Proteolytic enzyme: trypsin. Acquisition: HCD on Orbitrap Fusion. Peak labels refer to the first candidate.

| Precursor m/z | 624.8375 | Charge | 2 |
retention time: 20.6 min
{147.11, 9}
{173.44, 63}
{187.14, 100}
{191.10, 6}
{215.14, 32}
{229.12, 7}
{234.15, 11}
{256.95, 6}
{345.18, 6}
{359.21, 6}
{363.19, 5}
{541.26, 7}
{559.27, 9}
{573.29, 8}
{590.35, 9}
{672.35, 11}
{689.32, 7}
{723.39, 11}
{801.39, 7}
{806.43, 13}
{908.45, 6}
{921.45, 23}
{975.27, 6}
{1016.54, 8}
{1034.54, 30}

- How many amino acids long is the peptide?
  11 amino acid residues.

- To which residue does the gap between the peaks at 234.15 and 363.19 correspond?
  Difference 129.04, in line with glutamate (E) (residue mass 129.04).

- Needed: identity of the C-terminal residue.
  Lysine, symbol K.

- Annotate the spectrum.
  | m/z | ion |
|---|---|
| 147.11 | y1+ |
| 234.15 | y2+ |
| 363.19 | y3+ |
| 590.35 | y5+ |
| 806.43 | y7+ |
| 921.45 | y8+ |
| 1034.54 | y9+ |
| 215.14 | b2+ |
| 345.18 | y3-H2O+ |
| 187.14 | a2+ |

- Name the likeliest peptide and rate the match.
  * TIIDTDKVESK 0.99